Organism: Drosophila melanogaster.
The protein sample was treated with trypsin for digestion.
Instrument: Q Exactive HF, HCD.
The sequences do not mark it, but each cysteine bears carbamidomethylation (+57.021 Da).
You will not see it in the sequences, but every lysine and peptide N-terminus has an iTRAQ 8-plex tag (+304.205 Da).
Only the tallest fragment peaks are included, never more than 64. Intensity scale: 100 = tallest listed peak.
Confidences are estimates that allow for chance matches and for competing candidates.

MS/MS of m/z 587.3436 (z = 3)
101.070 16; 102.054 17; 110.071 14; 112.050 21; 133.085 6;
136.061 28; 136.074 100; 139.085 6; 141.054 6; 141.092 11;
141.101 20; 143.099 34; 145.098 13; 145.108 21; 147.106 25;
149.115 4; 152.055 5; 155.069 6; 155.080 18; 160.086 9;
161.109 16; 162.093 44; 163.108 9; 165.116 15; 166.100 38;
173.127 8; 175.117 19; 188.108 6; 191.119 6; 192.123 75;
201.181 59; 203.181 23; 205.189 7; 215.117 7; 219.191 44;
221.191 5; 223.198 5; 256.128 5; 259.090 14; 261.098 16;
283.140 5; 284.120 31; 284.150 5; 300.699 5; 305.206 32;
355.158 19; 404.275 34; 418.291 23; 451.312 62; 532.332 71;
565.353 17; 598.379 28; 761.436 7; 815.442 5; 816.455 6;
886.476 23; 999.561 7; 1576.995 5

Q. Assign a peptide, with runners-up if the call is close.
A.
#1 VQPGEALYFK: 99%

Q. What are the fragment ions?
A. immonium Q (101.070) | immonium E (102.054) | immonium Y (136.074) | PGE internal (284.120) | cleaved tag (305.206) | PGEA internal (355.158) | b1 (404.275) | y1 (451.312) | b2 (532.332) | y2 (598.379) | y3 (761.436) | b5 (815.442) | b6 (886.476) | b7 (999.561)

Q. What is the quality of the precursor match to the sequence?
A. Calculated m/z 587.3449 implies an error of -2.3 ppm.

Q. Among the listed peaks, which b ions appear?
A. b1, b2, b5, b6 and b7.